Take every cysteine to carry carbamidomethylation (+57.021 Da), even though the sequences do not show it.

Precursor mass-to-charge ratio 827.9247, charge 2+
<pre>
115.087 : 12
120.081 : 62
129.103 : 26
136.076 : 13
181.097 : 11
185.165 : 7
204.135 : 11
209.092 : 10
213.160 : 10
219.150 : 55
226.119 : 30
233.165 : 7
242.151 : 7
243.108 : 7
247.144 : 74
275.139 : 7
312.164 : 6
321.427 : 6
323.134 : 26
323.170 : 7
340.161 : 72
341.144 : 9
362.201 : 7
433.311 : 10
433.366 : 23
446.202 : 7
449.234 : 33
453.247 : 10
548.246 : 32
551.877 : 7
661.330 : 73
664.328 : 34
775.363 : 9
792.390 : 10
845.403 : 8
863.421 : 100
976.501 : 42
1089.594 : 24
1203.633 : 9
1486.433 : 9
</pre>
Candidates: {"EPPQNLIAQSQSGTGK": "99%"}
Calculated mass: 1653.8322 Da
Precursor error: +1.6 ppm
Share of listed intensity explained: 60%
Observed mass: 1653.835 Da
Order taken from the database: E1-Q4, S10-Q11, G13-T14, G15-K16
Peak annotations:
129.103	y1-18
204.135	y2
209.092	b2-18
226.119	PQ internal
243.108	QN internal
323.170	PPQ internal
340.161	PQN internal
362.201	y4
449.234	y5
453.247	PQNL internal
548.246	b5-18
661.330	b6-18
664.328	y7
775.363	y8-17
792.390	y8
845.403	y9-18
863.421	y9
976.501	y10
1089.594	y11
1203.633	y12

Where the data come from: Organism(s): Homo sapiens. Fragmentation was carried out by HCD.